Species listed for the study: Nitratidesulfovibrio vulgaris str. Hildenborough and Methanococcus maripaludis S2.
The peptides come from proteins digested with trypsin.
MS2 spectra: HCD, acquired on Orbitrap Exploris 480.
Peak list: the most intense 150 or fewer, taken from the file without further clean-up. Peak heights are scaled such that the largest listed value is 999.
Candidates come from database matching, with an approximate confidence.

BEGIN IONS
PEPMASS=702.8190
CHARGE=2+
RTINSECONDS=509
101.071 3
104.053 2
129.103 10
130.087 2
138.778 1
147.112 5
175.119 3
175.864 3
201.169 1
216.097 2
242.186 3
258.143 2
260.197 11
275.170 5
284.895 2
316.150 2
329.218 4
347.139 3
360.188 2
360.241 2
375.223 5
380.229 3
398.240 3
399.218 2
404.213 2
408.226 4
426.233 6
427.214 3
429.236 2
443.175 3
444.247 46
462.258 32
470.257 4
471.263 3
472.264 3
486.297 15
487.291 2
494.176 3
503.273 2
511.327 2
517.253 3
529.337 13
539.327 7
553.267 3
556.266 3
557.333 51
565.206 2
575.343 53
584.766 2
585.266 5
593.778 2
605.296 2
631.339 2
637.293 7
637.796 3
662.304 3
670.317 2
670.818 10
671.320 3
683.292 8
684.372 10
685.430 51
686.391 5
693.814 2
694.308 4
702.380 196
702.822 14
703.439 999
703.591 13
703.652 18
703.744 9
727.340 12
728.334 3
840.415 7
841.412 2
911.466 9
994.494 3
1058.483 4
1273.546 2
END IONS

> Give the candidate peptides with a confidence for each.
MSQM[Oxidation]ALGHEEQK
Confidence: 99%

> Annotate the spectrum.
- 147.112: y1+
- 275.170: y2+
- 404.213: y3+
- 670.317: y5+
- 727.340: y6+
- 840.415: y7+
- 911.466: y8+
- 1058.483: y9+
- 593.778: y10++
- 637.293: y11++
- 347.139: b3+
- 494.176: b4+
- 565.206: b5+
- 129.103: y1-H2O+
- 130.087: y1-NH3+
- 258.143: y2-NH3+
- 994.494: y9-CH4SO+
- 584.766: y10-H2O++
- 585.266: y10-NH3++
- 605.296: y11-CH4SO++
- 671.320: b7-CH4SO+
- 670.818: prec-CH4SO++
- 693.814: prec-H2O++
- 694.308: prec-NH3++
- 101.071: imm. Q
- 104.053: imm. M
- 637.796: y11++ isotope
- 841.412: y7+ isotope

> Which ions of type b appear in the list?
b3, b4 and b5.